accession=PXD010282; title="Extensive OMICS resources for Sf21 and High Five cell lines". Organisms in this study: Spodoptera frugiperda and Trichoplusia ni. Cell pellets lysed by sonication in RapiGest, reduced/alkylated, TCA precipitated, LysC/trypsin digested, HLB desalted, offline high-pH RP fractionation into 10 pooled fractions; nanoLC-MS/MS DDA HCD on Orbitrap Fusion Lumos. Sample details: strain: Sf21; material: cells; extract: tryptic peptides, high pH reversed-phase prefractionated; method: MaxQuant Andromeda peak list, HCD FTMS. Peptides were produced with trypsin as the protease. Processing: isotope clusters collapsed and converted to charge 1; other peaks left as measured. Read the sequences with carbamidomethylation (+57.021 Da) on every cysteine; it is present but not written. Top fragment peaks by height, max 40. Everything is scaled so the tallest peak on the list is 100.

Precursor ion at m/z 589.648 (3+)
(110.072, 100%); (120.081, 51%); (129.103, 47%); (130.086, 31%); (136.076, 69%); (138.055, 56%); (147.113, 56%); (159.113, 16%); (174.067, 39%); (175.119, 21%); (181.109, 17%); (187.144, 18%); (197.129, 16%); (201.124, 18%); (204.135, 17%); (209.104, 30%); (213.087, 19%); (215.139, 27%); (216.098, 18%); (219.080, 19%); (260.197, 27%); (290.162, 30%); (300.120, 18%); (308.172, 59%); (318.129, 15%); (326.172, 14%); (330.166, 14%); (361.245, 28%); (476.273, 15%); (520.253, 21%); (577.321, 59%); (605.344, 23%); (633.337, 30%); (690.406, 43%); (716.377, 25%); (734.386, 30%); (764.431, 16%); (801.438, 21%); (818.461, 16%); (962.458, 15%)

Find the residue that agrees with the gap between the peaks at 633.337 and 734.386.
A difference of 101.049 is observed; it matches threonine (T), residue mass 101.048.

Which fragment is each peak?
147.113 -> y1, 260.197 -> y2, 361.245 -> y3, 476.273 -> y4, 577.321 -> y5, 690.406 -> y6, 818.461 -> y7, 308.172 -> b3, 520.253 -> b5, 633.337 -> b6, 734.386 -> b7, 129.103 -> y1-H2O, 130.086 -> y1-NH3, 801.438 -> y7-NH3, 290.162 -> b3-H2O, 716.377 -> b7-H2O, 605.344 -> a6, 187.144 -> int. LT-CO, 197.129 -> int. LT-H2O, 213.087 -> int. PD, 215.139 -> int. LT, 216.098 -> int. SQ, 300.120 -> int. TDT-H2O, 318.129 -> int. TDT, 326.172 -> int. PDL, 330.166 -> int. DLT, 110.072 -> imm H

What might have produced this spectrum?
GIHPDLTSQQITDTLK
How sure: confident
Other possibilities: none

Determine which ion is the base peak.
The peak at m/z 110.072 is the ion imm H, which here means the immonium ion of histidine.

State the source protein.
Alpha-tocopherol transfer protein-like (LOC118274961, A0A2H1V2R3, Spodoptera frugiperda), residues 126 to 141; number of other genes with the same peptide: 2.

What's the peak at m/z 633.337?
The ion at m/z 633.337 is b6, corresponding to the first 6 residues (GIHPDL), charge 1+.